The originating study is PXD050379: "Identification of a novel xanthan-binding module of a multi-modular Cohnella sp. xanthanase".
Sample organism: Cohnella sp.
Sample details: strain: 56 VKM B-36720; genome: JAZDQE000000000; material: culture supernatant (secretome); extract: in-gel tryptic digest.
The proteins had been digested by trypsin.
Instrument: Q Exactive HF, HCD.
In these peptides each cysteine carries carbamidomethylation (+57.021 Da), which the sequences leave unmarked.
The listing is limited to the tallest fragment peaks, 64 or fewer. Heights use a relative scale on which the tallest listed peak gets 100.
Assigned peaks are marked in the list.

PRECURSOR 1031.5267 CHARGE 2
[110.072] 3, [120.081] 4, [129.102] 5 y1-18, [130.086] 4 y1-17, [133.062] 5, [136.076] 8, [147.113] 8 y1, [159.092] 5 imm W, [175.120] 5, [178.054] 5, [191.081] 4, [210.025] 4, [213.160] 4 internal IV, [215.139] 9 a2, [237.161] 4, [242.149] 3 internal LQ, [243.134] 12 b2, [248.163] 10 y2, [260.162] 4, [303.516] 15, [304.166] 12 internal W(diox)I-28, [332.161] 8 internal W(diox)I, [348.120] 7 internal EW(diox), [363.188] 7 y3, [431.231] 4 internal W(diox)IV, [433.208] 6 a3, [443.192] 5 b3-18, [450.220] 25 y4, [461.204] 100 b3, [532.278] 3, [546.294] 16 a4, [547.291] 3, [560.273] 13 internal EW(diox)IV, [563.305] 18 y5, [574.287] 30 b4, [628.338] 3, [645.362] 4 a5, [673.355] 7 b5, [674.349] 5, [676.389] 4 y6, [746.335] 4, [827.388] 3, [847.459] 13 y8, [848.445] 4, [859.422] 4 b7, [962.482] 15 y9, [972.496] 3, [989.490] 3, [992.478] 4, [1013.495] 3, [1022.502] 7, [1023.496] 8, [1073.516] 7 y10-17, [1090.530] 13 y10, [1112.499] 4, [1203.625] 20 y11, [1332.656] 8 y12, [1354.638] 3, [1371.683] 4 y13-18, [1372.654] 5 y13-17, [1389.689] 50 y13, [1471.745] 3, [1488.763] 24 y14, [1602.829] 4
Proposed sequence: IEW(diox)IVGELQDGNILSDTK - 0.90
Modified residues: dioxidation on W3 | Chemical formula: C90H144N22O33 | Precursor mass error: +5.9 ppm | Intensity explained: 79% | Backbone bonds with an ion: 15 of 17 | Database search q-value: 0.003 | From protein: Fe-S cluster assembly protein SufD (sufD, A0ABT6TEN9) | Location: 254-271 | Order taken from the database: I1-E2, G11-N12